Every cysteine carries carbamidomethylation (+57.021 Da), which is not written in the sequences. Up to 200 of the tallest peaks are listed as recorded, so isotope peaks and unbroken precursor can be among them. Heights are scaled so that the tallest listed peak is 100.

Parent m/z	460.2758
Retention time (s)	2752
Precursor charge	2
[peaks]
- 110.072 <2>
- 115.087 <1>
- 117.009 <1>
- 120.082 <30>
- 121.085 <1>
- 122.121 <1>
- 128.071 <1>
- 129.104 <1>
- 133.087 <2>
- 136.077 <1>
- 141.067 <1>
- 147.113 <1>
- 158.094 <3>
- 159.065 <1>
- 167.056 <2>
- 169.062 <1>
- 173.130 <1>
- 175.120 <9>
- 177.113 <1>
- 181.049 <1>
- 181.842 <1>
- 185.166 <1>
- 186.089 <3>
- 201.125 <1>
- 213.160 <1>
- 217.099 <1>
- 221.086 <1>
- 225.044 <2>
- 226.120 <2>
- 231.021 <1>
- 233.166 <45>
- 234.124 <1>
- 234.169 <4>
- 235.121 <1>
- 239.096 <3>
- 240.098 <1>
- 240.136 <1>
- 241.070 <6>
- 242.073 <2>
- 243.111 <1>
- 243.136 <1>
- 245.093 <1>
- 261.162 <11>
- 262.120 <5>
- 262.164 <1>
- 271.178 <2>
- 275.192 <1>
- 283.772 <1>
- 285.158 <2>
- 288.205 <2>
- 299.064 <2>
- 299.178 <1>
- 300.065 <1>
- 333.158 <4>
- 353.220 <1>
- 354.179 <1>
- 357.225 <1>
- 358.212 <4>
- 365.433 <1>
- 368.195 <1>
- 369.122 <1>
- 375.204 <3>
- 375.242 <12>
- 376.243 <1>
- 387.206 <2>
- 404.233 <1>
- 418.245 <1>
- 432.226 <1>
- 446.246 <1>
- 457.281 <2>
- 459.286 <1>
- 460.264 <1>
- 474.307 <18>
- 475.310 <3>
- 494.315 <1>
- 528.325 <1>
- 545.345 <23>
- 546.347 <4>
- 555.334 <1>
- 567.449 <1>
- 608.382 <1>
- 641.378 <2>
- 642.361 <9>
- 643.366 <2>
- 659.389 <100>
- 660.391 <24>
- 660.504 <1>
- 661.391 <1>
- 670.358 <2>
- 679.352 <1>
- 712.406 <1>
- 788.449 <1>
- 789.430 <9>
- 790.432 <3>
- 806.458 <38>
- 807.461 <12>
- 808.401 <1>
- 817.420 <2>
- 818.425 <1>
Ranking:
* IFNAVSLR [99%]
Modifications: none
Chemical formula: C42H70N12O11
Calculated monoisotopic mass: 918.5287 Da
From protein: Kelch domain-containing protein 3 (KLHDC3, Q9BQ90)
Location: 48-55
Taxon: Homo sapiens
Precursor neutral mass: 918.537 Da
Residues whose order the peaks leave open: none
What each peak is: [(659.389, "y6"), (233.166, "a2"), (806.458, "y7"), (120.082, "imm. F"), (660.391, "y6 isotope"), (545.345, "y5"), (474.307, "y4"), (375.242, "y3"), (807.461, "y7 isotope"), (261.162, "b2"), (642.361, "y6-17"), (789.430, "y7-17"), (175.120, "y1"), (262.120, "internal FN"), (546.347, "y5 isotope"), (234.169, "a2 isotope"), (358.212, "y3-17"), (333.158, "internal FNA"), (186.089, "internal NA"), (475.310, "y4 isotope"), (158.094, "y1-17"), (790.432, "y7-17 isotope"), (375.204, "b3"), (285.158, "internal NAV"), (641.378, "y6-18"), (288.205, "y2"), (271.178, "y2-17"), (643.366, "y6-17 isotope"), (457.281, "y4-17"), (446.246, "b4"), (121.085, "imm. F isotope"), (201.125, "internal SL"), (173.130, "internal SL-28"), (234.124, "internal FN-28"), (376.243, "y3 isotope"), (788.449, "y7-18"), (262.164, "b2 isotope"), (418.245, "a4"), (661.391, "y6 2nd isotope"), (357.225, "y3-18"), (432.226, "internal FNAV")]

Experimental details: Source organism: Homo sapiens. Note that fragmentation was by HCD.